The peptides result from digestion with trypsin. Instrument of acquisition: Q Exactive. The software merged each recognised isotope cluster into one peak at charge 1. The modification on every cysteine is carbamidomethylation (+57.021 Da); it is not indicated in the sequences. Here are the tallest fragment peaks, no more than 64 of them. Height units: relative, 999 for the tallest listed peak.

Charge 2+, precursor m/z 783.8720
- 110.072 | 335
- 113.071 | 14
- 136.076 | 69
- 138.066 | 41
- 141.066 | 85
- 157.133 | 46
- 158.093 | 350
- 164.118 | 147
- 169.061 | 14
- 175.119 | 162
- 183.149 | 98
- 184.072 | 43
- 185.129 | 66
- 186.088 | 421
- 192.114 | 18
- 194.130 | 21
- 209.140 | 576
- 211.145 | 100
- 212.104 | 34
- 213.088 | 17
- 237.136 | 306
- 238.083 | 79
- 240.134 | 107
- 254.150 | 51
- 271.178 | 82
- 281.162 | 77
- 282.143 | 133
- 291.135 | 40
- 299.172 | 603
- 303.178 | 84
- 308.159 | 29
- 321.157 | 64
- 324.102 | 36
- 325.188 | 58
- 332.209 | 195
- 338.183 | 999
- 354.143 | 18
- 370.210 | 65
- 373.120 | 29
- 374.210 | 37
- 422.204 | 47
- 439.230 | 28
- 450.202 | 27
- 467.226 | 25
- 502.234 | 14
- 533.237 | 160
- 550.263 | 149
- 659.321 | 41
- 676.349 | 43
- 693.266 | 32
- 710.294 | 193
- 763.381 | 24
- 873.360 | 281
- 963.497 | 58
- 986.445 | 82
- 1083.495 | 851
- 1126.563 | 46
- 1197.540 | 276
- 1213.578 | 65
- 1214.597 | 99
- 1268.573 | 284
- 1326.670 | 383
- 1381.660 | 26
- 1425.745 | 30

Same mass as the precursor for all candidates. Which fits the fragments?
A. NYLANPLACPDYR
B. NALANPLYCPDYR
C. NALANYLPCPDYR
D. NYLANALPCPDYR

The answer is NALANPLYCPDYR, option B.

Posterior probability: 0.99
Ions assigned:
ion	m/z
immonium Y	136.076
internal-AL-CO	157.133
a_2	158.093
b_2-NH3	169.061
y_1	175.119
internal-PL-CO	183.149
internal-AL	185.129
b_2	186.088
internal-PL	211.145
internal-NP	212.104
internal-PD	213.088
a_3	271.178
b_3-H2O	281.162
b_3-NH3	282.143
b_3	299.172
y_2-NH3	321.157
internal-YC	324.102
internal-NPL	325.188
y_2	338.183
b_4	370.210
internal-CPD	373.120
internal-PLY	374.210
b_5-NH3	467.226
y_4-NH3	533.237
y_4	550.263
y_5-NH3	693.266
y_5	710.294
y_6	873.360
y_7	986.445
y_8	1083.495
y_9	1197.540
y_10	1268.573
y_11	1381.660